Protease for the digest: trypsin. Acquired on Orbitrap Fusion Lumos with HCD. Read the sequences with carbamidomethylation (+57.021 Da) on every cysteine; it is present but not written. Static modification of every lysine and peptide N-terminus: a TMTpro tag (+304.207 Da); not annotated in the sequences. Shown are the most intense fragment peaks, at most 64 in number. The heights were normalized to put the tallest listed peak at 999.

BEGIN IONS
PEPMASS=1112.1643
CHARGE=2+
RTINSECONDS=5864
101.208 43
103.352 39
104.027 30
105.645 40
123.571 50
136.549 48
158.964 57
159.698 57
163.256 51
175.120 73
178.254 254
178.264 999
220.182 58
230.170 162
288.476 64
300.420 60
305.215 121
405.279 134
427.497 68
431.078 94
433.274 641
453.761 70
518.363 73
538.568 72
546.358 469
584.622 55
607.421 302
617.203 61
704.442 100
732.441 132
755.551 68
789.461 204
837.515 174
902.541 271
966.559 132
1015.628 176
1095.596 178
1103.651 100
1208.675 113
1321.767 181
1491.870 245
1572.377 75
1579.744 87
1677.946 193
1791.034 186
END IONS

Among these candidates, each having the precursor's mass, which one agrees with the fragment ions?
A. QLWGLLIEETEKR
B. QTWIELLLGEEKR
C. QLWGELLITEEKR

The answer is A.

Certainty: 90%
Identified fragments: [(175.120, "y1"), (305.215, "tag ion"), (405.279, "a1"), (433.274, "b1"), (518.363, "a2"), (546.358, "b2"), (607.421, "y2"), (704.442, "a3"), (732.441, "b3"), (789.461, "b4"), (837.515, "y4"), (902.541, "b5"), (966.559, "y5"), (1015.628, "b6"), (1095.596, "y6"), (1103.651, "p-NH3++"), (1208.675, "y7"), (1321.767, "y8"), (1491.870, "y10"), (1677.946, "y11"), (1791.034, "y12")]